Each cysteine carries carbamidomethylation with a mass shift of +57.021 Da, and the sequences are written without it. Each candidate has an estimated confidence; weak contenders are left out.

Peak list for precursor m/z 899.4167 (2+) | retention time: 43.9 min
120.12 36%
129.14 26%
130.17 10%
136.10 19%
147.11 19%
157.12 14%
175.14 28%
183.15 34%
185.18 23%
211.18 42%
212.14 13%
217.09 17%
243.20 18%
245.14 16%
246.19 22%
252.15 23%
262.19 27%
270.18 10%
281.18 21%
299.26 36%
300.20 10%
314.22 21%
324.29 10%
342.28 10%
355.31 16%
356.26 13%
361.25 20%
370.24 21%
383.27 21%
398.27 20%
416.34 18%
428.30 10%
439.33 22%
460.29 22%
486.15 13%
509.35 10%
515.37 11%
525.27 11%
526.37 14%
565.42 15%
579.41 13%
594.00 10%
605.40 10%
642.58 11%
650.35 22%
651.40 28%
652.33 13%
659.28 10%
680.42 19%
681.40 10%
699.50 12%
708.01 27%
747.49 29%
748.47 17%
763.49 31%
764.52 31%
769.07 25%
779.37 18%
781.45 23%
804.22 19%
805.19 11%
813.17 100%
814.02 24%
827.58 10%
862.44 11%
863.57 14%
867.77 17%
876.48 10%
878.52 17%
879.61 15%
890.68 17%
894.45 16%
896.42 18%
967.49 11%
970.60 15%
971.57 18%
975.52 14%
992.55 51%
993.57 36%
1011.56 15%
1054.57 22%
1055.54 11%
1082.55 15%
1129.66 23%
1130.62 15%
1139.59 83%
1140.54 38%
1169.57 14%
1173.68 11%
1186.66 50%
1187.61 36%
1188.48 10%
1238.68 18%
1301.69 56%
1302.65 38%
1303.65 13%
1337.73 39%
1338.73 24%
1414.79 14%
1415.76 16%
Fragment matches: 129.14 (y1-H2O), 136.10 (imm(Y)), 147.11 (y1), 245.14 (b2-NH3), 246.19 (y2), 262.19 (b2), 342.28 (b3-NH3), 361.25 (y3), 428.30 (b4-H2O), 460.29 (y4), 605.40 (y5-H2O), 659.28 (b6), 680.42 (y6), 681.40 (y6 isotope), 699.50 (b7-NH3), 763.49 (y7-H2O), 769.07 (y15^2+), 781.45 (y7), 878.52 (y8-H2O), 890.68 (prec-H2O^2+), 896.42 (y8), 1011.56 (y9), 1082.55 (y10), 1139.59 (y11), 1140.54 (y11 isotope), 1238.68 (y12)
Best match: FNPSNVGADDTGYVDVK
Confidence in the match: 99%
Molecular formula: C78H116N20O29; Monoisotopic mass: 1796.8217 Da; Measured neutral mass: 1796.819 Da

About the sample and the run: The sample derives from Exaiptasia diaphana. Sample conditions: material: host tissue fraction (symbionts removed). The enzyme used for digestion was trypsin. The fragmentation method was HCD, and the measurements were made on Orbitrap Fusion Lumos. Fragments were measured at unit resolution, so match them within 0.5 m/z.